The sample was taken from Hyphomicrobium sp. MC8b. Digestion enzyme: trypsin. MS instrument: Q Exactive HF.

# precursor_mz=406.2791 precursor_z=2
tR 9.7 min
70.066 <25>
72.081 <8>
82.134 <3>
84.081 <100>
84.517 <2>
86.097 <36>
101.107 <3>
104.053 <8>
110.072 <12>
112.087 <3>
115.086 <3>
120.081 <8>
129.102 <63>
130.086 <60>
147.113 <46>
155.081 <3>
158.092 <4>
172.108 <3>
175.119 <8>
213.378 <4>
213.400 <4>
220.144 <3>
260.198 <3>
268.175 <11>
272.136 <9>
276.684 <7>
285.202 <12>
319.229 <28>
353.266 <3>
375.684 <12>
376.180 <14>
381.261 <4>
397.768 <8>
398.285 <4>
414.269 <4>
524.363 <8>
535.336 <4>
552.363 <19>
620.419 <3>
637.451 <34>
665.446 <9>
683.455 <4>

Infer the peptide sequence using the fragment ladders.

For precursor m/z 406.2791 and charge 2+: neutral mass 810.544 Da.

The y-ion series, read from the C-terminus, with a start of 19.018 (water plus a proton):
y1 147.113: +128.095 = K
y2 260.198: +113.085 = L/I
y4 414.269: +154.071 = possibly G + P
y6 683.455: +269.186 = possibly L/I + R
Spacing between the final y ion and MH+: 128.10 = K

b series (read from the N-terminus; start 1.007, a proton):
b2 285.202: +284.195 = possibly K + R
b3 398.285: +113.083 = L/I
b5 552.363: +154.078 = possibly G + P
b6 665.446: +113.083 = L/I
Mass difference, last b ion to MH+ minus H2O: 128.09 = K

Joining the ladders at b 285.202 and y 683.455: 156.10 = R

That gives KRL[154.078]LK; these steps do not settle the rest. I and L are not distinguished.

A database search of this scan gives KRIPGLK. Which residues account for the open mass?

Gap 154.078 -> PG (154.074)
Its calculated mass is 810.544 Da, and the precursor gives 810.544.

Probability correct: 99%
Fragment assignments: y1 +K (147.113), y2 +L (260.198), y4 +PG (414.269), y6 +RI (683.455), b2 +KR (285.202), b3 +I (398.285), b5 +PG (552.363), b5²⁺ (276.684), b6 +L (665.446), y1-H2O (129.102), y1-NH3 (130.086), b2-NH3 (268.175), b3-NH3 (381.261), b5-NH3 (535.336), a1 (101.107), a5 (524.363), a6 (637.451), precursor-NH3²⁺ (397.768), int PG (155.081), imm(P) (70.066), imm(K-NH3) (84.081), imm(L/I) (86.097), imm(R-NH3) (112.087)